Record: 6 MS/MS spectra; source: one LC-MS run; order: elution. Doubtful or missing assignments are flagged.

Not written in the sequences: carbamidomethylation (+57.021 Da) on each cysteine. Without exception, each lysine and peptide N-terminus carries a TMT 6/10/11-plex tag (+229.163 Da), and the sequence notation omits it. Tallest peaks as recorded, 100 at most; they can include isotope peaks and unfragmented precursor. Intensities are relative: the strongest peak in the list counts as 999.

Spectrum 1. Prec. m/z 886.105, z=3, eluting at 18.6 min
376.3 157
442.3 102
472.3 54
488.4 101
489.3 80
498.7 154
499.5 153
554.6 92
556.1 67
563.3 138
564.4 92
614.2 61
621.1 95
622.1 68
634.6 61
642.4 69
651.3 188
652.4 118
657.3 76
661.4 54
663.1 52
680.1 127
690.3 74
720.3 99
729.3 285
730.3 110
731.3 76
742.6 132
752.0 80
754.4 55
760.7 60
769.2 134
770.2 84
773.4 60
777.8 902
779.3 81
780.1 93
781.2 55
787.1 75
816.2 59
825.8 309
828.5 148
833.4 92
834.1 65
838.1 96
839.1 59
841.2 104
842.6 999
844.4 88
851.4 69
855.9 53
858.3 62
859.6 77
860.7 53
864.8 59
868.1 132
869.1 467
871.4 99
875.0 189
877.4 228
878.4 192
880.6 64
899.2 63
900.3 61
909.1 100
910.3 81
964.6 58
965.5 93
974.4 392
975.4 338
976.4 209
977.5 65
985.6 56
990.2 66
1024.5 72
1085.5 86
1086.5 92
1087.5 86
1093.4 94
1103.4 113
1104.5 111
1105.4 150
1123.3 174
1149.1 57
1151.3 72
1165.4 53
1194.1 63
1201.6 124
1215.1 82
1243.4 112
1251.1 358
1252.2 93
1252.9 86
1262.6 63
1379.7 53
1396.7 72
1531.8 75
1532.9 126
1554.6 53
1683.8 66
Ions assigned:
y1: 376.3
y4: 651.3
y6: 877.4
y7: 974.4
y8: 1103.4
y9++: 621.1
y15++: 964.6
y17++: 1093.4
b2: 472.3
b4: 729.3
b11++: 777.8
y8-H2O: 1085.5
y8-NH3: 1086.5
b4 13C: 730.3
Proposed sequence: NQQEIPSYLNDEPPEGSMK plus a sodium ion in place of a proton (+21.982 Da), site not determined
P(correct): 0.90
Not ruled out: none in contention
Protein: Transmembrane protein 263 (TMEM263, Q8WUH6)

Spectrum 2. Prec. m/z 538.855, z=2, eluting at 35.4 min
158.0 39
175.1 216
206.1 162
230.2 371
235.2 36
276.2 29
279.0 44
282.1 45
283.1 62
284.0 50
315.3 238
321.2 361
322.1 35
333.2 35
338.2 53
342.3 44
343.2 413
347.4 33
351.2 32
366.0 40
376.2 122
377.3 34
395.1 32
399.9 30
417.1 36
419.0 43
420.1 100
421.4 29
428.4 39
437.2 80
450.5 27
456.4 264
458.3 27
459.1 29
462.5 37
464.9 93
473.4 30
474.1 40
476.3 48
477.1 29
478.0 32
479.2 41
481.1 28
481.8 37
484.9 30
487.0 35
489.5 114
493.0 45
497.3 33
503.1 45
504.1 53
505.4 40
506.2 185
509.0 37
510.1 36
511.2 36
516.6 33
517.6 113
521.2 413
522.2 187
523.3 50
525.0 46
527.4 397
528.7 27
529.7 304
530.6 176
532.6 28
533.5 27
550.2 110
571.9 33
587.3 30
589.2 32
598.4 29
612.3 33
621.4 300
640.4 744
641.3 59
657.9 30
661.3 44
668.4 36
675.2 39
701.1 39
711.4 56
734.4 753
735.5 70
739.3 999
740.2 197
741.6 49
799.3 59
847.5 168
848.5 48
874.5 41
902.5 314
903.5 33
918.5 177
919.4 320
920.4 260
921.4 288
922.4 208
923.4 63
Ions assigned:
y1: 175.1
y2: 338.2
y3: 437.2
y4: 550.2
y5: 621.4
y6: 734.4
b1: 343.2
b2: 456.4
b3: 527.4
b4: 640.4
b5: 739.3
b6: 902.5
y3-NH3: 420.1
a1: 315.3
a2: 428.4
parent-H2O++: 529.7
b4 13C: 641.3
y6 13C: 735.5
b5 13C: 740.2
b6 13C: 903.5
Proposed sequence: ILALVYR
P(correct): 0.99
Not ruled out: none in contention
Calculated monoisotopic mass: 1075.6957 Da
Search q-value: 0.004
Residues whose order the peaks leave open: none

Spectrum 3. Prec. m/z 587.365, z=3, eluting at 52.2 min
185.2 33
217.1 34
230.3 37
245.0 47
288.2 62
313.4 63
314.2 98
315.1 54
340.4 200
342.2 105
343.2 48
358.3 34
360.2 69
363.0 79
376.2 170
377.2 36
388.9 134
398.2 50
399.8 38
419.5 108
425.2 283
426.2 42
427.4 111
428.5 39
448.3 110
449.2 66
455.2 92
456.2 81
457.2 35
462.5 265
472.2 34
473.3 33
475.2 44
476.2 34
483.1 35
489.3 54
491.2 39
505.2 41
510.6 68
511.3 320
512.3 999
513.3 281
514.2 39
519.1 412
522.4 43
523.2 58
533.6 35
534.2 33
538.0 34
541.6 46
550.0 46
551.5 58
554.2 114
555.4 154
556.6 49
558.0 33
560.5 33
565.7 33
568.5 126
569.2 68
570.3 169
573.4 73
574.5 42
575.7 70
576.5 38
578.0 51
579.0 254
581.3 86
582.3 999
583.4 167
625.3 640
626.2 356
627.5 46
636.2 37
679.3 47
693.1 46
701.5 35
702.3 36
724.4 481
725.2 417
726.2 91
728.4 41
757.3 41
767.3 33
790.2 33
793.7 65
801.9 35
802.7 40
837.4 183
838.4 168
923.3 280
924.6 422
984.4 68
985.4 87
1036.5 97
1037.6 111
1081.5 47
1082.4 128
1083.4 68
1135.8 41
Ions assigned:
y2: 288.2
y3: 425.2
y4: 512.3
y5: 625.3
y6: 724.4
y7: 837.4
y7++: 419.5
y8: 984.4
y9: 1081.5
y12+++: 455.2
b2: 398.2
b3: 511.3
b4: 582.3
b5: 679.3
b6++: 388.9
b7: 923.3
b7++: 462.5
b8: 1036.5
b8++: 519.1
b9: 1135.8
b9++: 568.5
y3 13C: 426.2
y4 13C: 513.3
b4 13C: 583.4
Proposed sequence: PALAPPFIVISHLR
P(correct): 0.99
Not ruled out: none in contention
Calculated monoisotopic mass: 1759.0712 Da
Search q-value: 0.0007
Protein: Transient receptor potential cation channel subfamily M member 4 (TRPM4, Q8TD43)
Residues whose order the peaks leave open: P1-A2, L13-R14

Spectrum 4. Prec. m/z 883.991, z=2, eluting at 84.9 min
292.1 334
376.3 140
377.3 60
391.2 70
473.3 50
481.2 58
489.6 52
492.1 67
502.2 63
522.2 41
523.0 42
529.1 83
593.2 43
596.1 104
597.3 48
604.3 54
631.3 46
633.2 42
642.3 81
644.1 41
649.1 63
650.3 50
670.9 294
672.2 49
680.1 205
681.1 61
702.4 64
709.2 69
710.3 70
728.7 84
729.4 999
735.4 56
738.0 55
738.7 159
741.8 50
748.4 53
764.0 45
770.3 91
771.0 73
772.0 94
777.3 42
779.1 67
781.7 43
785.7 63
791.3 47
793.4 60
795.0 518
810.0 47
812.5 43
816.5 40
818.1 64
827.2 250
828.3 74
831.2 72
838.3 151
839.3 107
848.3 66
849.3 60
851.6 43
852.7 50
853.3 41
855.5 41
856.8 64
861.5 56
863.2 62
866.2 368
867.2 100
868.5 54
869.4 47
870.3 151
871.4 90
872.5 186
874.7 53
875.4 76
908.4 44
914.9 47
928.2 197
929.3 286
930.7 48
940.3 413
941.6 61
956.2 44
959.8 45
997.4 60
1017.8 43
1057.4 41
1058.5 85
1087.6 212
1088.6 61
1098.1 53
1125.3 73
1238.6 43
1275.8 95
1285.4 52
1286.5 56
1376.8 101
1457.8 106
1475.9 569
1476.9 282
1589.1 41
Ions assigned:
y2: 292.1
y3: 391.2
y4: 492.1
y5: 593.2
y6: 680.1
y7: 827.2
y8: 940.3
y9: 997.4
y11: 1238.6
b2: 529.1
b3: 642.3
b4: 770.3
b7: 1087.6
b9: 1275.8
b10: 1376.8
b11: 1475.9
b11-H2O: 1457.8
y6 13C: 681.1
y7 13C: 828.3
b7 13C: 1088.6
b11 13C: 1476.9
Proposed sequence: WLLQGIFSTTVLC
P(correct): 0.99
Not ruled out: none in contention
Calculated monoisotopic mass: 1765.9640 Da
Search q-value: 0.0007
Protein: Large neutral amino acids transporter small subunit 1 (SLC7A5, Q01650)
Residues whose order the peaks leave open: W1-L2, L12-C13

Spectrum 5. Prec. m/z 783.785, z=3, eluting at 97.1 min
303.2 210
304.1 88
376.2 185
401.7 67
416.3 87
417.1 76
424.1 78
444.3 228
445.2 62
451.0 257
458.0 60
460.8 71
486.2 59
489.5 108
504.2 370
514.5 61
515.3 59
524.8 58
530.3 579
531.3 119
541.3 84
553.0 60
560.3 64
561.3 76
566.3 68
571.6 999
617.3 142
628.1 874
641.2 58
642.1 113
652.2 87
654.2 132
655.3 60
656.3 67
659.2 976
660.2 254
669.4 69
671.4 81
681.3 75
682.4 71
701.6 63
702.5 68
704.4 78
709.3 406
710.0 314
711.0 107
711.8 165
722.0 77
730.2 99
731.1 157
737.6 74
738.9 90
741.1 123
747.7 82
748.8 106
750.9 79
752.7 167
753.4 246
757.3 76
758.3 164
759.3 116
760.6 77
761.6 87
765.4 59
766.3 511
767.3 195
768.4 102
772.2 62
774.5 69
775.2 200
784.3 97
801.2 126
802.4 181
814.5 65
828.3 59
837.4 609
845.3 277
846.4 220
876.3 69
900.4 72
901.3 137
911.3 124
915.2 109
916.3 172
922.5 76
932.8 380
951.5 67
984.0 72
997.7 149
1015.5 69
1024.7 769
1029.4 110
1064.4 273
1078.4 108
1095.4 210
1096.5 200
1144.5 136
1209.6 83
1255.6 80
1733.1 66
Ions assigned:
y2: 303.2
y4: 530.3
y5: 659.2
y6: 758.3
y7: 845.3
y8: 932.8
y9: 1095.4
y13++: 775.2
b2: 444.3
b3: 541.3
b6: 900.4
b8++: 571.6
b9++: 628.1
b10++: 709.3
b11++: 753.4
y3 or a2: 416.3
b2 13C: 445.2
y4 13C: 531.3
y5 13C: 660.2
Proposed sequence: TIPLFVQLLYSSVENIQR
P(correct): 0.99
Not ruled out: none in contention
Calculated monoisotopic mass: 2348.3307 Da
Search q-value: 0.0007
Protein: Junction plakoglobin (JUP, P14923)
Residues whose order the peaks leave open: T1-I2, L4-F5, Q7-L8, N15-I16, Q17-R18

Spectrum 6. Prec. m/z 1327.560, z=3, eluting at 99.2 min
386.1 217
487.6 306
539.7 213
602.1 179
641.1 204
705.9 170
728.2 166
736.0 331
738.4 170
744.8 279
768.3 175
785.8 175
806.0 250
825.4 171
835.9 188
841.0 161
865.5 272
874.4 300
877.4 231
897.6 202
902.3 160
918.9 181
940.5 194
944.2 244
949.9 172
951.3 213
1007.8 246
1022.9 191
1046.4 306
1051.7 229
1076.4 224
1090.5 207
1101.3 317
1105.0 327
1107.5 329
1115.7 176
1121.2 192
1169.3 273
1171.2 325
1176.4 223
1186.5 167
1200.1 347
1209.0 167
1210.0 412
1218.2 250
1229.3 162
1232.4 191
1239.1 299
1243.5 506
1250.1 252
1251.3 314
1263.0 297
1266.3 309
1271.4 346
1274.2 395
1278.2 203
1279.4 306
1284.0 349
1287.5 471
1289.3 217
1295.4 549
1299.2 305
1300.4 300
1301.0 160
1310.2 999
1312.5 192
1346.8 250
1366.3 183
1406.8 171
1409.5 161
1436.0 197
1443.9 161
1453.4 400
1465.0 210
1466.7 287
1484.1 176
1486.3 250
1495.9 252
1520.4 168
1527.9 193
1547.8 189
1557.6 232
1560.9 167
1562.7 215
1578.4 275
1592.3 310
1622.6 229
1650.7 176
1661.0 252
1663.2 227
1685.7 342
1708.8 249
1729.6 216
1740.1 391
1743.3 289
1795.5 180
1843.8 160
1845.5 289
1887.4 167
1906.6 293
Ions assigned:
y4: 386.1
y5: 487.6
y6: 602.1
y9: 902.3
y19++: 944.2
y28++: 1453.4
b19++: 1176.4
Proposed sequence: AM[Oxidation]DYSSSSEEVESSEDDEEEGEGGPAEGSRDTPGGR isolated at M+1
P(correct): 0.35
Not ruled out: none in contention

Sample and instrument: This one is from Homo sapiens. The study maps proteins near the angiotensin II type 1 receptor (AT1R) after stimulation with six ligands of different bias (full agonist, partial agonist, G protein-biased and beta-arrestin-biased agonists) at 90 s, 10 min and 60 min, using APEX peroxidase proximity labeling in receptor-overexpressing cells. Biotinylated proteins were enriched and quantified by multiplexed TMT proteomics, with four independent experiments per time point. Sample details: material: cells (streptavidin-enriched proximity-labeled proteins); genotype: doxycycline-inducible AT1R-APEX overexpression; extract: biotin-streptavidin enrichment; method: TMT multiplexed labeling, Orbitrap. The digest was prepared with trypsin. Fragmentation used: CID. Fragment m/z values are accurate only to about 0.5.